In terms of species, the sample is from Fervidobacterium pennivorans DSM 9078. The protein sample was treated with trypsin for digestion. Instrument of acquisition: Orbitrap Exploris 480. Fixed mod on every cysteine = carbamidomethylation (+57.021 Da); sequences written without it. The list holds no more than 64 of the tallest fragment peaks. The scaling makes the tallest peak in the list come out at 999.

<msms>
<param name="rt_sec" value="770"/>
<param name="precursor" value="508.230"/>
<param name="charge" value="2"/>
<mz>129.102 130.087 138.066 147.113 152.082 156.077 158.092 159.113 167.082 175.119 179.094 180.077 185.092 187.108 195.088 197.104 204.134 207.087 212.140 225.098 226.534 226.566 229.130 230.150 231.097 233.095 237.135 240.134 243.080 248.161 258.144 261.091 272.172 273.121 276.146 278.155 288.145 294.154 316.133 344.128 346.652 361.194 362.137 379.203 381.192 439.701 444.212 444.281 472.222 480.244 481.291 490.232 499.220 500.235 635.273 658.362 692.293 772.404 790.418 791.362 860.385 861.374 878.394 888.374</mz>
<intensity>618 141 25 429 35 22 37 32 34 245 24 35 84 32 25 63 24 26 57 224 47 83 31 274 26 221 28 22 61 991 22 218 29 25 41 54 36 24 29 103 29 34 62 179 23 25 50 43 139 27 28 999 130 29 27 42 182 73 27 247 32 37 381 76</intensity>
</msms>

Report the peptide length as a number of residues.
Residue count: 8.

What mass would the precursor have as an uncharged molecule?
Computed: 1014.445 Da. Method: (m/z − 1.00728) × 2.

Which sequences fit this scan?
* HSVGHCYR: 0.99

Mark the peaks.
y1-NH3: 158.092
y1: 175.119
a2: 197.104
b2-H2O: 207.087
b2: 225.098
internal VGH: 294.154
y5++: 346.652
b4: 381.192
y7++: 439.701
precursor-H2O++: 499.220
b5-H2O: 500.235
y4: 635.273
y5: 692.293
y6: 791.362
y7-H2O: 860.385
y7-NH3: 861.374
y7: 878.394

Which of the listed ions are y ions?
y1, y4, y5, y6 and y7.